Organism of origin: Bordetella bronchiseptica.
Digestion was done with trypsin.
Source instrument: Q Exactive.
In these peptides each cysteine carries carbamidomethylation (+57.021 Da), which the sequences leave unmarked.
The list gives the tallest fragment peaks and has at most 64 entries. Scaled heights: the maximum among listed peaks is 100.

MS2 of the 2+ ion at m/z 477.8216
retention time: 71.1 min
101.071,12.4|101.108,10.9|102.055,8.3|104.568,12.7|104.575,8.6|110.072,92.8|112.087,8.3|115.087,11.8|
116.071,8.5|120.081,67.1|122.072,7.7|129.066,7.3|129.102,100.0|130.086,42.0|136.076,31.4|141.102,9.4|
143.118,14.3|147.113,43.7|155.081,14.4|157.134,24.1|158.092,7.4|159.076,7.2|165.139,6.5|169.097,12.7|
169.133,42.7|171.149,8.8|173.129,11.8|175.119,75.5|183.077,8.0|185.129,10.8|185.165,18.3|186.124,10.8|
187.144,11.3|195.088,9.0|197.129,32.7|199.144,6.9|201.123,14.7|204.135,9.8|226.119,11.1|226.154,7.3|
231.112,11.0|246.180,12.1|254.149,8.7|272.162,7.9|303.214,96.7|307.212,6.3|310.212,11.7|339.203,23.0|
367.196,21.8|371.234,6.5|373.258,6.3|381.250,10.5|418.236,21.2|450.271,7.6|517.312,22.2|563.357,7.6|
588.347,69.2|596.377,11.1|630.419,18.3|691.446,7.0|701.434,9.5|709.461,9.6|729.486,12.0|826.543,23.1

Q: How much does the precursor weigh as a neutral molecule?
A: 953.629 Da, which is the difference m/z − 1.00728 multiplied by 2.

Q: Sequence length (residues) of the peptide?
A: Number of residues: 9.

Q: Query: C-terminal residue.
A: The residue is lysine (K).

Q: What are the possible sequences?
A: KPVIASIVK (confident)

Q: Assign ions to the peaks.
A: a1+ (101.108); y1-H2O+ (129.102); y1-NH3+ (130.086); y1+ (147.113); b2+ (226.154); y2+ (246.180); b3-H2O+ (307.212); b6+ (596.377); y6+ (630.419); b7-H2O+ (691.446); b7+ (709.461); y7+ (729.486); y8+ (826.543)